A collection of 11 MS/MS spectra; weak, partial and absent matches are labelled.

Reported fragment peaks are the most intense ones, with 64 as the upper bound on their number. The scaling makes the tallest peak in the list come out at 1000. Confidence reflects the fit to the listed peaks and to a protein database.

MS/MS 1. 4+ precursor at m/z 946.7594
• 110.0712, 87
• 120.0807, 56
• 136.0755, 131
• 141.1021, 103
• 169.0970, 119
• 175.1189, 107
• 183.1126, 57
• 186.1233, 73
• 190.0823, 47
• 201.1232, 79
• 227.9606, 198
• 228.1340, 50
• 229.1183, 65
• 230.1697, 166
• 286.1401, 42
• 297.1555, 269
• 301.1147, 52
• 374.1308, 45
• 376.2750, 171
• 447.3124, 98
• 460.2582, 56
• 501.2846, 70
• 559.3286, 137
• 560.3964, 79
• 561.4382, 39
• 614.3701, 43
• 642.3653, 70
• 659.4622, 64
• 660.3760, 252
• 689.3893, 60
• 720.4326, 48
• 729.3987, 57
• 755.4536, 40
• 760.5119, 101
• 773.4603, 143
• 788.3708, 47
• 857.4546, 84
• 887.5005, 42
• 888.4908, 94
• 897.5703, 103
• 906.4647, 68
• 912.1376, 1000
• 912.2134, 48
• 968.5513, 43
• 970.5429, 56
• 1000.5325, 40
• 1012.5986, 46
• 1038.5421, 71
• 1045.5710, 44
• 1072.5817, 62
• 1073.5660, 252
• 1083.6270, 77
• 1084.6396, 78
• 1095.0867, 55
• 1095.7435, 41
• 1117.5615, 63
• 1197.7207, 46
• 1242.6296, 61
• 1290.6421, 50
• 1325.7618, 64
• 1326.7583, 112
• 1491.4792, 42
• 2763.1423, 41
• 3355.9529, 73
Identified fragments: 376.2750 y_1 +K[TMT6plex]; 447.3124 y_2 +A; 560.3964 y_3 +I; 659.4622 y_4 +V; 760.5119 y_5 +T; 897.5703 y_6 +H; 1012.5986 y_7 +D; 1083.6270 y_8 +A; 1325.7618 y_10 +EL; 460.2582 b_2 +[TMT6plex]-ET; 559.3286 b_3 +V; 660.3760 b_4 +T; 773.4603 b_5 +I; 888.4908 b_6 +N[Deamidated]; 1073.5660 b_8 +GQ; 642.3653 b_4-H2O; 755.4536 b_5-H2O; 1045.5710 a_8; 286.1401 IN[Deamidated]G internal; 297.1555 QPA internal; 301.1147 N[Deamidated]GQ internal; 374.1308 SNGD internal; 110.0712 immonium H; 136.0755 immonium Y; 230.1697 tag ion; 1084.6396 y_8+i
Hits:
* [TMT6plex]-ETVTIN[Deamidated]GQPAQVEYSNGDIVIELADHTVIAK[TMT6plex] | 0.35
* [TMT6plex]-ETVTINGQPAQVEYSN[Deamidated]GDIVIELADHTVIAK[TMT6plex] | 0.30
* [TMT6plex]-ETVTINGQPAQVEYSNGDIVIELADHTVIAK[TMT6plex] at M+1 | 0.15
* [TMT6plex]-ETVTINGQ[Deamidated]PAQVEYSNGDIVIELADHTVIAK[TMT6plex] | 0.05
Observed mass: 3783.008 Da

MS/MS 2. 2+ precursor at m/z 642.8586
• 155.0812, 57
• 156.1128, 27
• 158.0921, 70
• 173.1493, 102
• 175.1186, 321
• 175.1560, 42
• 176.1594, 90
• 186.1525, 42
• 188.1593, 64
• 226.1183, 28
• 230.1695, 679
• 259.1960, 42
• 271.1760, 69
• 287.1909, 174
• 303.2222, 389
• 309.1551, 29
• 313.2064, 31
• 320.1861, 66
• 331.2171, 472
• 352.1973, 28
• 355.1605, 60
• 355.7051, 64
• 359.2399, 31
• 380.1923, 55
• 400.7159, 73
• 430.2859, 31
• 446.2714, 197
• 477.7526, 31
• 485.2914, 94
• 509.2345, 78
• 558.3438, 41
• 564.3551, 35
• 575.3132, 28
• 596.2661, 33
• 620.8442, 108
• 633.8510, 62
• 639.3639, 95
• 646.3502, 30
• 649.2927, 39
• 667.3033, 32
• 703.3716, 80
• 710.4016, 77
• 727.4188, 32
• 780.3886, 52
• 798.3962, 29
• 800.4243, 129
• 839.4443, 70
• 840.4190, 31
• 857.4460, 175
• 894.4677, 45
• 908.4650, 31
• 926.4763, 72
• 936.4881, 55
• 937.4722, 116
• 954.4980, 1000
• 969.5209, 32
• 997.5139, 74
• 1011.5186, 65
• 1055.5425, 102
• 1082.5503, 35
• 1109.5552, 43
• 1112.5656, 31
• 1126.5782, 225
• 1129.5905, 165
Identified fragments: 175.1186 y_1 +R; 359.2399 y_3 +AL; 446.2714 y_4 +S; 575.3132 y_5 +Q[Deamidated]; 646.3502 y_6 +A; 703.3716 y_7 +G; 800.4243 y_8 +P; 400.7159 y_8²⁺; 857.4460 y_9 +G; 954.4980 y_10 +P; 477.7526 y_10²⁺; 331.2171 b_1 +[TMT6plex]-T; 485.2914 b_3 +PG; 639.3639 b_5 +PG; 710.4016 b_6 +A; 839.4443 b_7 +Q[Deamidated]; 926.4763 b_8 +S; 997.5139 b_9 +A; 158.0921 y_1-NH3; 271.1760 y_2-NH3; 840.4190 y_9-NH3; 936.4881 y_10-H2O; 937.4722 y_10-NH3; 908.4650 b_8-H2O; 303.2222 a_1; 969.5209 a_9; 633.8510 parent-H2O²⁺; 155.0812 PG internal; 226.1183 PGA internal; 309.1551 PGPG internal; 355.1605 PGAQ[Deamidated] internal; 380.1923 PGPGA internal; 509.2345 PGPGAQ[Deamidated] internal; 230.1695 tag ion
Hits:
* [TMT6plex]-TPGPGAQ[Deamidated]SALR | 0.99
Molecular formula: C52[13C]4H94N15[15N]O18
Precursor mass error: -0.8 ppm
Share of listed intensity explained: 72%
Bonds covered: 10 of 10
Organism: Drosophila melanogaster
Observed mass: 1283.703 Da
Residues the ladder does not order: none

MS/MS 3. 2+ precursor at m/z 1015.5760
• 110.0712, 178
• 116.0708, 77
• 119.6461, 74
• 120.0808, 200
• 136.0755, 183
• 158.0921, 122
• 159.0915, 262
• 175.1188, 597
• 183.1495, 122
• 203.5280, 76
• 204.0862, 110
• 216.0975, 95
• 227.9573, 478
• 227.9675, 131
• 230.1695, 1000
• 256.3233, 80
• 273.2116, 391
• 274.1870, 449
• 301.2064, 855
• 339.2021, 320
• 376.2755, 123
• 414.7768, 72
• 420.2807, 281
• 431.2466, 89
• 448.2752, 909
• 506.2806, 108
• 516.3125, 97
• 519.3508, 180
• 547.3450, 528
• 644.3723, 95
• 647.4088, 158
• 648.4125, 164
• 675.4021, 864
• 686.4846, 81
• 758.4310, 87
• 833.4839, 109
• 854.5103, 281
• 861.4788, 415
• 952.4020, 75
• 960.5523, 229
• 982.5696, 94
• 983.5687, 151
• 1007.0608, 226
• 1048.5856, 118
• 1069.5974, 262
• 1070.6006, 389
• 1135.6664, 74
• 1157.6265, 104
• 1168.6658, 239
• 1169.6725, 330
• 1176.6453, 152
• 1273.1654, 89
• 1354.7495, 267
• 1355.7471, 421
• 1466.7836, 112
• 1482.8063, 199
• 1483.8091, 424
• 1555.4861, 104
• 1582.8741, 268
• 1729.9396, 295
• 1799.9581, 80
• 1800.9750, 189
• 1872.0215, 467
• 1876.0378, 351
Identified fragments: 175.1188 y_1 +R; 274.1870 y_2 +V; 516.3125 y_4 +LE; 644.3723 y_5 +Q; 854.5103 y_7 +PI; 982.5696 y_8 +Q; 1069.5974 y_9 +S; 1168.6658 y_10 +V; 1354.7495 y_11 +W; 1482.8063 y_12 +Q; 301.2064 b_1 +[TMT6plex]-A; 448.2752 b_2 +F; 547.3450 b_3 +V; 675.4021 b_4 +Q; 861.4788 b_5 +W; 960.5523 b_6 +V; 158.0921 y_1-NH3; 1157.6265 b_8-H2O; 273.2116 a_1; 420.2807 a_2; 519.3508 a_3; 647.4088 a_4; 833.4839 a_5; 216.0975 SQ internal; 339.2021 QPI internal; 120.0808 immonium F; 159.0915 immonium W; 230.1695 tag ion; 648.4125 a_4+i; 983.5687 y_8+i; 1070.6006 y_9+i; 1169.6725 y_10+i; 1355.7471 y_11+i; 1483.8091 y_12+i
Hits:
* [TMT6plex]-AFVQWVSQPIQLEVR at M+1 | 0.99
Molecular formula: C92[13C]4H150N23[15N]O24
Share of listed intensity explained: 71%
Bonds covered: 12 of 14
Organism: Drosophila melanogaster
Observed mass: 2029.137 Da (M+1 peak)
Residues the ladder does not order: P9-I10, L12-E13

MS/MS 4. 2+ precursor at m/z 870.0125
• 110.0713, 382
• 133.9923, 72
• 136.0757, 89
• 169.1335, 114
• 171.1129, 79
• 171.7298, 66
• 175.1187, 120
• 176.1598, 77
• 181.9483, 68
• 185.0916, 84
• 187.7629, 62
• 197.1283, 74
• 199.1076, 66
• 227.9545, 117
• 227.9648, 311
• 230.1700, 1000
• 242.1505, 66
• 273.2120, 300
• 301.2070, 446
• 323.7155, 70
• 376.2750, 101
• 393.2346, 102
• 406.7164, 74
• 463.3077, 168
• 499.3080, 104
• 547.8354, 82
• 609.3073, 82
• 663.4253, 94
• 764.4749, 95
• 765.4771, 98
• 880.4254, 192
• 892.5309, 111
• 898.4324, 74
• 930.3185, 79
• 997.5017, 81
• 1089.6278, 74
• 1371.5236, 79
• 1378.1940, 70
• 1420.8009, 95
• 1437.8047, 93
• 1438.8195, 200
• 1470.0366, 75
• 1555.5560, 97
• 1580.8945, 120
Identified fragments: 376.2750 y_1 +K[TMT6plex]; 463.3077 y_2 +S; 663.4253 y_4 +SL; 764.4749 y_5 +T; 892.5309 y_6 +Q; 1437.8047 y_11; 301.2070 b_1 +[TMT6plex]-A; 499.3080 b_3 +PT; 1420.8009 y_11-NH3; 273.2120 a_1; 230.1700 tag ion; 765.4771 y_5+i; 1438.8195 y_11+i
Hits:
* [TMT6plex]-APTFSLQTSLSK[TMT6plex] at M+1 | 0.99
Molecular formula: C73[13C]8H134N16[15N]2O23
Share of listed intensity explained: 48%
Bonds covered: 7 of 11
Organism: Drosophila melanogaster
Observed mass: 1738.010 Da (M+1 peak)
Residues the ladder does not order: P2-T3, F4-L6, S9-L10

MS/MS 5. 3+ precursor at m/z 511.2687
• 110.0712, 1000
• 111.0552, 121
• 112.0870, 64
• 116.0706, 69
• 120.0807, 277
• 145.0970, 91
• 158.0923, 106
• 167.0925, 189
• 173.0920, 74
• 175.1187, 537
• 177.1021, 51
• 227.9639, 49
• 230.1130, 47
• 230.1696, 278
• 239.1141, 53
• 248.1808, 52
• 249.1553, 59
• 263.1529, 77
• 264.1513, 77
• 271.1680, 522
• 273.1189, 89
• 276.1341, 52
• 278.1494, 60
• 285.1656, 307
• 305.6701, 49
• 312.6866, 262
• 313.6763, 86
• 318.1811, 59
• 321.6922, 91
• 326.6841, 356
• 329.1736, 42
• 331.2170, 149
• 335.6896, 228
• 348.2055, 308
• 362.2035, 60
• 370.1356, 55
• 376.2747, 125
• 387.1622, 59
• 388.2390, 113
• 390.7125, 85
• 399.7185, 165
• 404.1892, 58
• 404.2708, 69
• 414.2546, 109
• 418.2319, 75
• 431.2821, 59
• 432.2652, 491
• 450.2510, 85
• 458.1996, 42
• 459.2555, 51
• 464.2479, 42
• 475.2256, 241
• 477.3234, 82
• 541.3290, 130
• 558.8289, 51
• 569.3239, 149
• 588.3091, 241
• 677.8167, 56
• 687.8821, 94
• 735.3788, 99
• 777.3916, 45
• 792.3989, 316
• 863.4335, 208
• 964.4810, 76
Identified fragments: none made
Hits: unknown
Observed mass: 1530.784 Da

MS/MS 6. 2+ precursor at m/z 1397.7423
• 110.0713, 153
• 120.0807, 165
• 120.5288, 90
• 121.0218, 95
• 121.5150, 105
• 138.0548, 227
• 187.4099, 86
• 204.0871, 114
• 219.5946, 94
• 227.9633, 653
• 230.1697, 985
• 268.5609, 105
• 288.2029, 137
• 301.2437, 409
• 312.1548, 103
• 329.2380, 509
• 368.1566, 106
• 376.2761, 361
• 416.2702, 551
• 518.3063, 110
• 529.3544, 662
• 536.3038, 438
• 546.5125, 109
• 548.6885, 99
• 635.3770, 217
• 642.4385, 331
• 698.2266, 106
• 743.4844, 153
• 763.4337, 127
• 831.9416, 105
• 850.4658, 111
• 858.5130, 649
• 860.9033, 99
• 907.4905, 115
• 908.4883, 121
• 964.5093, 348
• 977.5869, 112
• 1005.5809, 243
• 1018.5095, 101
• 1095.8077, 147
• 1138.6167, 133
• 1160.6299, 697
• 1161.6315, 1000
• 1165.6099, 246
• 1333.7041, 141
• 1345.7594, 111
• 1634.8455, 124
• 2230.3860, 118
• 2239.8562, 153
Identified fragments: 376.2761 y_1 +K[TMT6plex]; 536.3038 y_2 +C[Carbamidomethyl]; 635.3770 y_3 +V; 763.4337 y_4 +Q; 850.4658 y_5 +S; 907.4905 y_6 +G; 964.5093 y_7 +G; 1160.6299 y_9 +PV; 329.2380 b_1 +[TMT6plex]-V; 416.2702 b_2 +S; 529.3544 b_3 +L; 642.4385 b_4 +L; 743.4844 b_5 +T; 858.5130 b_6 +D; 1005.5809 b_7 +F; 1165.6099 b_8 +C[Carbamidomethyl]; 1333.7041 b_10 +PA; 301.2437 a_1; 977.5869 a_7; 312.1548 DPV internal; 120.0807 immonium F; 230.1697 tag ion; 908.4883 y_6+i; 1161.6315 y_9+i
Hits:
* [TMT6plex]-VSLLTDFC[Carbamidomethyl]PALADPVGGSQVC[Carbamidomethyl]K[TMT6plex] at M+2 | 0.99
Molecular formula: C117[13C]8H204N28[15N]2O37S2
Share of listed intensity explained: 72%
Bonds covered: 17 of 21
Observed mass: 2793.470 Da (M+2 peak)
Residues the ladder does not order: P9-A10, L11-D13, P14-V15

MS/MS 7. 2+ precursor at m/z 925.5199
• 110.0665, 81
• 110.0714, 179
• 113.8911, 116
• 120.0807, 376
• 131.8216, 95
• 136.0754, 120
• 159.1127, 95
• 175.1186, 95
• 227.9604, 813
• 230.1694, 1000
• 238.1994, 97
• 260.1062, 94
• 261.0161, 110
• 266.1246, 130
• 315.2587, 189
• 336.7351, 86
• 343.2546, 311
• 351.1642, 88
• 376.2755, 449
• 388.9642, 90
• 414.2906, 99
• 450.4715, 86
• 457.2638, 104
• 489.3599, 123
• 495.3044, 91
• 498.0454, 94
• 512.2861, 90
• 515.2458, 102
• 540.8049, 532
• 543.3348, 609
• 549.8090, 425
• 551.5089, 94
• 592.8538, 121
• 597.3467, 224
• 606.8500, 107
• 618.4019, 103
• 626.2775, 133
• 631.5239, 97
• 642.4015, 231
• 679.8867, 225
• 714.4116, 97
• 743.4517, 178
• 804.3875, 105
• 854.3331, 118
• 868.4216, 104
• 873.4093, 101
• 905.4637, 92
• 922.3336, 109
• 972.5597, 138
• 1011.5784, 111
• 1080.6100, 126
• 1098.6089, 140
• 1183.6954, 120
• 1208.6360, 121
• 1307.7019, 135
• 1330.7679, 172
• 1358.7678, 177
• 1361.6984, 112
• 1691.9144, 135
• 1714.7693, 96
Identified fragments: 376.2755 y_1 +K[TMT6plex]; 489.3599 y_2 +I; 618.4019 y_3 +E; 1208.6360 y_8; 1307.7019 y_9 +V; 343.2546 b_1 +[TMT6plex]-L; 414.2906 b_2 +A; 543.3348 b_3 +E; 642.4015 b_4 +V; 743.4517 b_5 +T; 972.5597 b_7 +TQ; 315.2587 a_1; 230.1694 tag ion
Hits:
* [TMT6plex]-LAEVTTQMQ[Deamidated]EIK[TMT6plex] | 0.95
Molecular formula: C75[13C]8H142N16[15N]2O26S
Precursor mass error: -1.1 ppm
Share of listed intensity explained: 34%
Bonds covered: 9 of 11
Observed mass: 1849.025 Da
Residues the ladder does not order: T6-Q7, M8-Q9

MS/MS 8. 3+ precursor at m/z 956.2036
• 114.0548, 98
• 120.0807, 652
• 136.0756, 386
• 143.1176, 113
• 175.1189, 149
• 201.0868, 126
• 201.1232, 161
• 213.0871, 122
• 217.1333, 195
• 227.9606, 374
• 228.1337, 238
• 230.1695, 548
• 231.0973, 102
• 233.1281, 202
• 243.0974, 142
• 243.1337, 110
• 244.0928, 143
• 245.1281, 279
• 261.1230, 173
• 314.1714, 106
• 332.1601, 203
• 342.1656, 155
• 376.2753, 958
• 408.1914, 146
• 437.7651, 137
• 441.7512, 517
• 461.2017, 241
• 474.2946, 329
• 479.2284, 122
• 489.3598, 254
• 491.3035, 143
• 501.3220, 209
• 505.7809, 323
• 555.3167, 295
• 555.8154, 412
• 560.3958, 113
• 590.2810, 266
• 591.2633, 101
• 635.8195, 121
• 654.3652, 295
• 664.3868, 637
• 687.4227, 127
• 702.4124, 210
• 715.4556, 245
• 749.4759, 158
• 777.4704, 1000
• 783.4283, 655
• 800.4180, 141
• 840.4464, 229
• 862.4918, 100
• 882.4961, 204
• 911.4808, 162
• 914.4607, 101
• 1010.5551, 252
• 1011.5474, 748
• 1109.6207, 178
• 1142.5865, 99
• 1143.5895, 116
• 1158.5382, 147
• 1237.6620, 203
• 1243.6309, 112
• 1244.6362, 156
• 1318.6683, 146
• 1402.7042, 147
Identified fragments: 175.1189 y_1 +R; 702.4124 y_6; 1011.5474 y_9 +PPD; 474.2946 b_2 +[TMT6plex]-ML; 783.4283 b_5 +PPD; 882.4961 b_6 +V; 1010.5551 b_7 +Q; 1109.6207 b_8 +V; 800.4180 y_7-NH3; 230.1695 tag ion
Hits:
* [TMT6plex]-MLPPDVQVILLSATM[Oxidation]PPDVLEVSR at M+1 | 0.85
* other | 0.15
Molecular formula: C125[13C]4H218N29[15N]O38S2
Share of listed intensity explained: 21%
Bonds covered: 8 of 23
Observed mass: 2865.589 Da (M+1 peak)
Residues the ladder does not order: M1-L2, P3-D5, I9-M15, P16-D18, V19-S23

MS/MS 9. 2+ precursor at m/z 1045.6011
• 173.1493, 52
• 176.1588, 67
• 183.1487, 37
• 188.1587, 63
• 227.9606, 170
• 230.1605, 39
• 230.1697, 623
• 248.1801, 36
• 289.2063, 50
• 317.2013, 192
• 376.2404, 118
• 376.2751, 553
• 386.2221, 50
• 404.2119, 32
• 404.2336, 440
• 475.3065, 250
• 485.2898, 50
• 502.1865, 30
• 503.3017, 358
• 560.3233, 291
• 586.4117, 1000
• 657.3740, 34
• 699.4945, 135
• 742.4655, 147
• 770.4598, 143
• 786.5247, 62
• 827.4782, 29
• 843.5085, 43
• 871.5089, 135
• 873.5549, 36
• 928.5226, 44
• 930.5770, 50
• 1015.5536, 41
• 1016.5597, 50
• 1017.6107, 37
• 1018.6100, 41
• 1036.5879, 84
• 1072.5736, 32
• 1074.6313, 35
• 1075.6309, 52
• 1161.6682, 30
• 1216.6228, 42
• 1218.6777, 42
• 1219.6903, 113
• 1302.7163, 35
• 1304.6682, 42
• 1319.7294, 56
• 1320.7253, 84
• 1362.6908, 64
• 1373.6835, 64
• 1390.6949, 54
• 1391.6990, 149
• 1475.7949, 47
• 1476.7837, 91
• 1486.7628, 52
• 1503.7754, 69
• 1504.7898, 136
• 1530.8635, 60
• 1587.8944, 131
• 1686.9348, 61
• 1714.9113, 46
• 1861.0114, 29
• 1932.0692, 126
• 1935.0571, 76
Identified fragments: 376.2751 y_1 +K[TMT6plex]; 586.4117 y_3 +PI; 699.4945 y_4 +L; 786.5247 y_5 +S; 873.5549 y_6 +S; 930.5770 y_7 +G; 1017.6107 y_8 +S; 1074.6313 y_9 +G; 1161.6682 y_10 +S; 1218.6777 y_11 +G; 1319.7294 y_12 +T; 317.2013 b_1 +[TMT6plex]-S; 404.2336 b_2 +S; 503.3017 b_3 +V; 560.3233 b_4 +G; 657.3740 b_5 +P; 770.4598 b_6 +L; 871.5089 b_7 +T; 928.5226 b_8 +G; 1015.5536 b_9 +S; 1072.5736 b_10 +G; 1216.6228 b_12 +SG; 1390.6949 b_14 +SS; 1503.7754 b_15 +L; 1302.7163 y_12-NH3; 386.2221 b_2-H2O; 485.2898 b_3-H2O; 289.2063 a_1; 376.2404 a_2; 475.3065 a_3; 742.4655 a_6; 843.5085 a_7; 1036.5879 parent-NH3²⁺; 230.1697 tag ion; 1016.5597 b_9+i; 1018.6100 y_8+i; 1075.6309 y_9+i; 1219.6903 y_11+i; 1320.7253 y_12+i; 1391.6990 b_14+i; 1504.7898 b_15+i
Hits:
* [TMT6plex]-SSVGPLTGSGSGSSLPIK[TMT6plex] at M+1 | 0.99
Molecular formula: C85[13C]8H159N21[15N]2O30
Share of listed intensity explained: 81%
Bonds covered: 16 of 17
Organism: Drosophila melanogaster
Observed mass: 2089.188 Da (M+1 peak)
Residues the ladder does not order: P16-I17

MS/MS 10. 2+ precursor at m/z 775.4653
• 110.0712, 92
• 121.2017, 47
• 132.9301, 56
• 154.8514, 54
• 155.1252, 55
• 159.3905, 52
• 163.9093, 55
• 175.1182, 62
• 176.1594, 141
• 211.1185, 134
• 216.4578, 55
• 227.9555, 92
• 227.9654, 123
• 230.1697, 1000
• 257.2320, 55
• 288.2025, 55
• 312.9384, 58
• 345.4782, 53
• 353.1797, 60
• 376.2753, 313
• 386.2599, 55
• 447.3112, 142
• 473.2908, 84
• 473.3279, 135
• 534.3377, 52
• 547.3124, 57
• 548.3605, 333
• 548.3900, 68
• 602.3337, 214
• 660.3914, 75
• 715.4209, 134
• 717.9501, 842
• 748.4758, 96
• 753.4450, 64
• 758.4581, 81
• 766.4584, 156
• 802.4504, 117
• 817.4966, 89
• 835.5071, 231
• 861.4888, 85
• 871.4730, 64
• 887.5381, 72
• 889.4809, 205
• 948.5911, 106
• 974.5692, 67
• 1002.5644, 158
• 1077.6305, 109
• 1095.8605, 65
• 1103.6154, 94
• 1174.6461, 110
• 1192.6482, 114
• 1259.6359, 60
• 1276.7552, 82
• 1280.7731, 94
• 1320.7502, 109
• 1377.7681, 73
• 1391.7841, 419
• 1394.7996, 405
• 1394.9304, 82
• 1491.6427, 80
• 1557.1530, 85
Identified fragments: 376.2753 y_1 +K[TMT6plex]; 447.3112 y_2 +A; 548.3605 y_3 +T; 748.4758 y_5 +SI; 835.5071 y_6 +S; 948.5911 y_7 +L; 1077.6305 y_8 +E; 717.9501 y_9²⁺ +K[TMT6plex]; 473.2908 b_2 +DK[TMT6plex]; 602.3337 b_3 +E; 715.4209 b_4 +L; 802.4504 b_5 +S; 889.4809 b_6 +S; 1002.5644 b_7 +I; 1103.6154 b_8 +T; 1174.6461 b_9 +A; 817.4966 y_6-H2O; 871.4730 b_6-H2O; 861.4888 a_6; 974.5692 a_7; 766.4584 parent-H2O²⁺; 230.1697 tag ion
Hits:
* DK[TMT6plex]ELSSITAK[TMT6plex] | 0.99
Molecular formula: C62[13C]8H122N14[15N]2O22
Precursor mass error: +2.0 ppm
Share of listed intensity explained: 57%
Bonds covered: 9 of 9
Observed mass: 1548.916 Da
Residues the ladder does not order: none

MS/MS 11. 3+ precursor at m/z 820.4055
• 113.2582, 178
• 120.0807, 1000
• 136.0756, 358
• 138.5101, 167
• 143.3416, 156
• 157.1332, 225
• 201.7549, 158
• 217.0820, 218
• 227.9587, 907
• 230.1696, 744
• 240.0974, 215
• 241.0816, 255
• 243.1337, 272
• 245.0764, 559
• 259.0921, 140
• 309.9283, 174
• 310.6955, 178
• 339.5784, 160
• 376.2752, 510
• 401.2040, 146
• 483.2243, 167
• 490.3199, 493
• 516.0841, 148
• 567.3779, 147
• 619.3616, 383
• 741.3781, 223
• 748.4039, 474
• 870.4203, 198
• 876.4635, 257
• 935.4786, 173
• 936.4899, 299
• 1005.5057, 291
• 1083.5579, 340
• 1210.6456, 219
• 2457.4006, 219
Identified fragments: 376.2752 y_1 +K[TMT6plex]; 490.3199 y_2 +N; 619.3616 y_3 +E; 748.4039 y_4 +E; 876.4635 y_5 +Q; 1005.5057 y_6 +E; 245.0764 b_2 +DE; 741.3781 b_7; 870.4203 b_8 +E; 217.0820 a_2; 230.1696 tag ion
Hits:
* DELQAALEEAEAALEQEENK[TMT6plex] | 0.90
Molecular formula: C100[13C]4H168N25[15N]O42
Precursor mass error: +1.3 ppm
Share of listed intensity explained: 40%
Bonds covered: 9 of 19
Observed mass: 2458.195 Da
Residues the ladder does not order: D1-E2, L3-L7, E9-L14

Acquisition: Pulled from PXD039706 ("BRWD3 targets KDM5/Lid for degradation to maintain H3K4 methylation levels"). Species of origin: Drosophila melanogaster. Enzymatic digestion was performed using trypsin. Tandem mass spectra were obtained on Orbitrap Fusion by means of HCD fragmentation.